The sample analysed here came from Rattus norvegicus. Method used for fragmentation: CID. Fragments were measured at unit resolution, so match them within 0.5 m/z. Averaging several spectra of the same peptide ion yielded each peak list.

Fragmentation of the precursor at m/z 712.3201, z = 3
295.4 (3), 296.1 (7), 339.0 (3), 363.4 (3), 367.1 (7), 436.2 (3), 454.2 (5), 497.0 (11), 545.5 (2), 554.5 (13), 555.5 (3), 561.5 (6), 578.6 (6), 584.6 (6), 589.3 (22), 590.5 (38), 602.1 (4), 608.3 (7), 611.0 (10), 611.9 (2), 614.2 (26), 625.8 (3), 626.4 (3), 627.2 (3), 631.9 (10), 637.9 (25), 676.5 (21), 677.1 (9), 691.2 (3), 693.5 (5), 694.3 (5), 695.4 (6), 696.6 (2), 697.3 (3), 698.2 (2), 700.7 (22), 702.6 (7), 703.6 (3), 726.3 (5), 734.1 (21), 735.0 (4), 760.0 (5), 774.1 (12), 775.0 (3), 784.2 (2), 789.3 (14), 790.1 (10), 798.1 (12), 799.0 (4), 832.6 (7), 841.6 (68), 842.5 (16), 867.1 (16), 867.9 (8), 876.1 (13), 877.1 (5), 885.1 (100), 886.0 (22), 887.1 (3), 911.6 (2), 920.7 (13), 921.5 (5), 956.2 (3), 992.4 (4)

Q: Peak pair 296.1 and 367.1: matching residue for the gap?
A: A residue mass of 71.0, that of alanine (A), matches the observed gap of 71.0.

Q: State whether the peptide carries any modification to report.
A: Yes, report cyclisation to pyroglutamate on Q1.

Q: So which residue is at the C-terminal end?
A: Arginine, written R.

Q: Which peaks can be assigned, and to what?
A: 589.3 = y5, 726.3 = y6, 992.4 = y8, 497.0 = y8++, 554.5 = y9++, 611.0 = y10++, 676.5 = y11++, 734.1 = y12++, 798.1 = y13++, 841.6 = y14++, 885.1 = y15++, 590.5 = y15+++, 920.7 = y16++, 614.2 = y16+++, 637.9 = y17+++, 296.1 = b3, 367.1 = b4, 454.2 = b5, 784.2 = b8, 774.1 = b14++, 876.1 = y15-H2O++, 436.2 = b5-H2O, 631.9 = b12-H2O++ or y17-H2O+++

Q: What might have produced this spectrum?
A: Q[Gln->pyro-Glu]LAASSQDMIDHEHPESTR
Confidence in the match: 0.99
Other possibilities: none close

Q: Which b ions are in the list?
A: b3, b4, b5, b8 and b14.

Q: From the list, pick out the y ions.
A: y5, y6, y8, y9, y10, y11, y12, y13, y14, y15, y16 and y17.

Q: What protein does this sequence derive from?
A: Spectrin beta chain, non-erythrocytic 2 (Sptbn2, Q9QWN8), residues 1646 to 1664.

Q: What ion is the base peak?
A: Identity of m/z 885.1: y15++ - the last 15 residues (SSQDMIDHEHPESTR), charge 2+.